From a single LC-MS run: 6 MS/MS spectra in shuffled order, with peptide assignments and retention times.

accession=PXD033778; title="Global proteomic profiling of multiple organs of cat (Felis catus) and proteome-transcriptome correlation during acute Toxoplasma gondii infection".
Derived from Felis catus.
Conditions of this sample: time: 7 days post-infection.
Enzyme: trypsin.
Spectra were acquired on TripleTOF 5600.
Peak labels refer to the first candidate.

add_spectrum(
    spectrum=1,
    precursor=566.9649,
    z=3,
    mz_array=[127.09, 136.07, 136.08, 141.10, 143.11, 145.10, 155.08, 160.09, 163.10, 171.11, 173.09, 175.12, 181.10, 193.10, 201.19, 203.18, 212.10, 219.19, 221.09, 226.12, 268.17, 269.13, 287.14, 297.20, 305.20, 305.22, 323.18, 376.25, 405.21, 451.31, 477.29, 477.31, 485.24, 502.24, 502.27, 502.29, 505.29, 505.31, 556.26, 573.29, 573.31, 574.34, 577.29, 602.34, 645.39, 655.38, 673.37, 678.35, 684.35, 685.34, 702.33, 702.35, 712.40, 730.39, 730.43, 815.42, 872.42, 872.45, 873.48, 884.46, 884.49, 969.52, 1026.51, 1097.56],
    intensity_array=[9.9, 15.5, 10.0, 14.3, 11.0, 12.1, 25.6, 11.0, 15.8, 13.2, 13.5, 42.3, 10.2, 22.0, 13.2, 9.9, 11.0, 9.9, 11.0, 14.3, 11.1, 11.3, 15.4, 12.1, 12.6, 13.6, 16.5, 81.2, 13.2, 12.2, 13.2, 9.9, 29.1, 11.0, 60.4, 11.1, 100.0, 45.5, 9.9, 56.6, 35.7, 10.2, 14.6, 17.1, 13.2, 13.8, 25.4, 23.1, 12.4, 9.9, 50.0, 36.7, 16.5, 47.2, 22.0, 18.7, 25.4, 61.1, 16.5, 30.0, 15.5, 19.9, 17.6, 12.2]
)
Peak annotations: 175.12 = y1, 405.21 = y3, 502.27 = y4, 573.31 = y5, 702.33 = y6, 815.42 = y7, 872.45 = y8, 1026.51 = y10, 1097.56 = y11, 376.25 = b1, 505.29 = b2, 602.34 = b3, 673.37 = b4, 730.39 = b5, 884.49 = b7, 287.14 = y2-NH3, 485.24 = y4-NH3, 556.26 = y5-NH3, 655.38 = b4-H2O, 712.40 = b5-H2O, 477.29 = a2, 574.34 = a3, 645.39 = a4, 212.10 = internal-GPG, 226.12 = internal-PAG
Proposed peptide: [iTRAQ8plex]-AEPAGPGLEAPTER (prob. 99%)
tR = 21.4 min

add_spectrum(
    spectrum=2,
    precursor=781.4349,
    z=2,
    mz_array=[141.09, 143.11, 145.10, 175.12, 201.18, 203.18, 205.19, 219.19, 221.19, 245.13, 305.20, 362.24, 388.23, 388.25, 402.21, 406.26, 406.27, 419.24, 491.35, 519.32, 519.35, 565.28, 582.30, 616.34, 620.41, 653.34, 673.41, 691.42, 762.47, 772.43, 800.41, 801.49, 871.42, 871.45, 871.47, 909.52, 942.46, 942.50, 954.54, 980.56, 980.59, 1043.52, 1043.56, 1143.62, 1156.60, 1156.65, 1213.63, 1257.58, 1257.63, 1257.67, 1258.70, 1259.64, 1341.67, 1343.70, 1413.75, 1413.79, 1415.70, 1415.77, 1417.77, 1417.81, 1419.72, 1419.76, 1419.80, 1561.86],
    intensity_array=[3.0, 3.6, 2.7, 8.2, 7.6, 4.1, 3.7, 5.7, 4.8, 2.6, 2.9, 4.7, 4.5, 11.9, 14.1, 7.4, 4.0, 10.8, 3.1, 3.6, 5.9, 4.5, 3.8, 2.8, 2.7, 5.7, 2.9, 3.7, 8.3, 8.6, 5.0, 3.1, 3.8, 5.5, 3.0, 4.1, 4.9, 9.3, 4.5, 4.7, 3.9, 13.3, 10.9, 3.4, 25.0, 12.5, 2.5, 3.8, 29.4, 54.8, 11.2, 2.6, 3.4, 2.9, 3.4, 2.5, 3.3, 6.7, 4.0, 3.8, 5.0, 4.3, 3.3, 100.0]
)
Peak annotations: 175.12 = y1, 419.24 = y3, 582.30 = y4, 653.34 = y5, 800.41 = y6, 871.45 = y7, 942.50 = y8, 1043.52 = y9, 1156.60 = y10, 406.26 = b1, 519.35 = b2, 691.42 = b4, 762.47 = b5, 909.52 = b6, 980.56 = b7, 1143.62 = b8, 402.21 = y3-NH3, 565.28 = y4-NH3, 673.41 = b4-H2O, 491.35 = a2, 772.43 = p-H2O^2+, 1561.86 = p
Proposed peptide: [iTRAQ8plex]-TITAAFAYPFR (prob. 99%)
tR = 40.9 min

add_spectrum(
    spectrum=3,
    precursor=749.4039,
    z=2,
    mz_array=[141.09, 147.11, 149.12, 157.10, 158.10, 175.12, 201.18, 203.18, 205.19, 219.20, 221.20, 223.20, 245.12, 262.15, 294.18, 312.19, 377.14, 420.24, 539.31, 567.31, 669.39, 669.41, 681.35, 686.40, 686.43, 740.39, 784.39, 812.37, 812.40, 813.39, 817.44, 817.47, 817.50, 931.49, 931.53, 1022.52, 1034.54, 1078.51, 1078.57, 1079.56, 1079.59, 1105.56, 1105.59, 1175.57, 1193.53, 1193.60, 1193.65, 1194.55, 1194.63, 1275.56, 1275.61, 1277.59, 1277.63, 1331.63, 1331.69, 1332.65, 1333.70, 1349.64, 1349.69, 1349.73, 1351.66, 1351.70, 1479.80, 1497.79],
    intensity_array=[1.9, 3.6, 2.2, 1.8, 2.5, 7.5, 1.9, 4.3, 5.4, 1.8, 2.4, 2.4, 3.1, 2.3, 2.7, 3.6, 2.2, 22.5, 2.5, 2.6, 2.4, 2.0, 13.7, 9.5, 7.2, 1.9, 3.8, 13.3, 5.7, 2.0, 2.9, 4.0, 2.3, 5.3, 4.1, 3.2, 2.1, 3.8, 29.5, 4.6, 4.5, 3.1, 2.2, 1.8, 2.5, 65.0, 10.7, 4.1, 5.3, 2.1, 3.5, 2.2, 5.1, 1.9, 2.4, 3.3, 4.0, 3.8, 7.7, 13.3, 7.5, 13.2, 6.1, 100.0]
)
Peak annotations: 175.12 = y1, 262.15 = y2, 686.43 = y6, 817.47 = y7, 931.49 = y8, 1078.57 = y9, 420.24 = b1, 567.31 = b2, 681.35 = b3, 812.40 = b4, 1022.52 = b6, 245.12 = y2-NH3, 669.39 = y6-NH3, 1105.56 = b7-H2O, 539.31 = a2, 784.39 = a4, 1497.79 = p, 294.18 = internal-PLT-H2O, 312.19 = internal-PLT
Proposed peptide: [iTRAQ8plex]-DFNMPLTISR (prob. 99%)
tR = 35.4 min

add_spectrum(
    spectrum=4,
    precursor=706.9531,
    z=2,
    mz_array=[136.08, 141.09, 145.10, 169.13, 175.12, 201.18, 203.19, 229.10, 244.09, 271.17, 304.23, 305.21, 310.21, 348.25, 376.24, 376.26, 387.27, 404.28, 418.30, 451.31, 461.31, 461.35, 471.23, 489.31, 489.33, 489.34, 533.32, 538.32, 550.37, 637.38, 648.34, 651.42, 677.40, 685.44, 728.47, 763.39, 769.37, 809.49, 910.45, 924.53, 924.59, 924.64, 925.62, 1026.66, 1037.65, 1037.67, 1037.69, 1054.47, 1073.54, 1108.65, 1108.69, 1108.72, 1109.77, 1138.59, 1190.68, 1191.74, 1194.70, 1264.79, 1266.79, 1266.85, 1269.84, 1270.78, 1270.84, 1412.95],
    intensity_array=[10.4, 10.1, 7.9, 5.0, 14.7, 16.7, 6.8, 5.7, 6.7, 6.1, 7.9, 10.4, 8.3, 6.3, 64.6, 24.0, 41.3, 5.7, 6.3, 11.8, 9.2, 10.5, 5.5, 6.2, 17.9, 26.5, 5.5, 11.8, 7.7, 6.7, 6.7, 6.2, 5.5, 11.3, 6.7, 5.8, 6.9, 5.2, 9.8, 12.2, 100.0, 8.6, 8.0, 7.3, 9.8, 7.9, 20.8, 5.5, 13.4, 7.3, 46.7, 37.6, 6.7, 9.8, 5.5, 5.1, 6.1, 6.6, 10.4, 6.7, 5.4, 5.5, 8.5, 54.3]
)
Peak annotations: 175.12 = y1, 387.27 = y3, 728.47 = y6, 924.59 = y8, 1037.67 = y9, 376.24 = b1, 489.34 = b2, 685.44 = b4, 1026.66 = b7, 271.17 = y2-NH3, 348.25 = a1, 538.32 = internal-PVLLD, 305.21 = tag ion
Proposed peptide: [iTRAQ8plex]-AIPVLLDVLR (prob. 99%)
tR = 52.2 min

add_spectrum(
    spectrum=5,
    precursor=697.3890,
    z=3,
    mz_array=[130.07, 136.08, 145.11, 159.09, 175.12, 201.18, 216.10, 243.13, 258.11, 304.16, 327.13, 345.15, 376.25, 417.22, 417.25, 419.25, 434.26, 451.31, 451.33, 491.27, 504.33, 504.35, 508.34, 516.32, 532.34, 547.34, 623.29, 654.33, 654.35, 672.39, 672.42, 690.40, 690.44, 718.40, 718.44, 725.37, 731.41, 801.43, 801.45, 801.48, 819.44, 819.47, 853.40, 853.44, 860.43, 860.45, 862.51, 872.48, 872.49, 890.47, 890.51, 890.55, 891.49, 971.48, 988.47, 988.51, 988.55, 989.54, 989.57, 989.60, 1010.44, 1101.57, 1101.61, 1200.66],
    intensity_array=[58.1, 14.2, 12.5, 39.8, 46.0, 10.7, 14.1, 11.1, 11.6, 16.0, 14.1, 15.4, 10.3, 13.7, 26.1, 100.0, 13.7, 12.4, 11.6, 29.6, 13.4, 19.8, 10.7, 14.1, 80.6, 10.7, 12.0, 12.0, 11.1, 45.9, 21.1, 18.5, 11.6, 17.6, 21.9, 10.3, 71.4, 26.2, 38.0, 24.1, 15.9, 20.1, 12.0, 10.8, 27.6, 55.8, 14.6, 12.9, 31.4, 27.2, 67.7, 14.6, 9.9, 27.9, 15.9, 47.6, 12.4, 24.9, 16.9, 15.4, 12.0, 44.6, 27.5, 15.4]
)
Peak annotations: 175.12 = y1, 304.16 = y2, 417.25 = y3, 516.32 = y4, 731.41 = y6, 860.45 = y7, 988.51 = y8, 1101.57 = y9, 1200.66 = y10, 419.25 = b1, 532.34 = b2, 718.40 = b3, 819.47 = b4, 890.51 = b5, 989.57 = b6, 971.48 = y8-NH3, 801.45 = b4-H2O, 872.49 = b5-H2O, 504.35 = a2, 690.44 = a3, 862.51 = a5, 243.13 = internal-LE, 258.11 = internal-QE, 159.09 = W immonium
Proposed peptide: [iTRAQ8plex]-NLWTAVLQESQVLER (prob. 99%)
tR = 52.3 min

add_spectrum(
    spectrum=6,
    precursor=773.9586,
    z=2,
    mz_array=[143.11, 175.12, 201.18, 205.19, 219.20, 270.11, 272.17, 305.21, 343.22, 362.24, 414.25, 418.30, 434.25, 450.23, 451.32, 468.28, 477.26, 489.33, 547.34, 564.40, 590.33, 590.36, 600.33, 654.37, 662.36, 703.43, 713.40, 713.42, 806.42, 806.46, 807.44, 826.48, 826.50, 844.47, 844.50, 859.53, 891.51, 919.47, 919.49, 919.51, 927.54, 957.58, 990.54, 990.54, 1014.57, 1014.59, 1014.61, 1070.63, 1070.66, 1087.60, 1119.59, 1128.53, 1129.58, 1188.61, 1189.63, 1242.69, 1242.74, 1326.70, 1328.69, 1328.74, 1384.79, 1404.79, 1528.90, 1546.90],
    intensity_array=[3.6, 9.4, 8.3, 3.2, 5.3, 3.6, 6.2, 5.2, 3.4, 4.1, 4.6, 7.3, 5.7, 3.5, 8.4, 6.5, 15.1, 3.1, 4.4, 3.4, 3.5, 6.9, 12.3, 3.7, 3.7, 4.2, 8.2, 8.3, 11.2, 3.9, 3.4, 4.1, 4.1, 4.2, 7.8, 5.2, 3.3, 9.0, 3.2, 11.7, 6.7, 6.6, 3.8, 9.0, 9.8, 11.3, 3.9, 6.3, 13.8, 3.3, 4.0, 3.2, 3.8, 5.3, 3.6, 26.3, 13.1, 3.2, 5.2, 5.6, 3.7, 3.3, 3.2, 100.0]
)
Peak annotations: 175.12 = y1, 844.50 = y8, 957.58 = y9, 1070.66 = y10, 362.24 = b1, 590.36 = b3, 703.43 = b4, 859.53 = b6, 826.48 = y8-H2O
Proposed peptide: [iTRAQ8plex]-GDLIGVVEALTR (prob. 99%)
tR = 52.4 min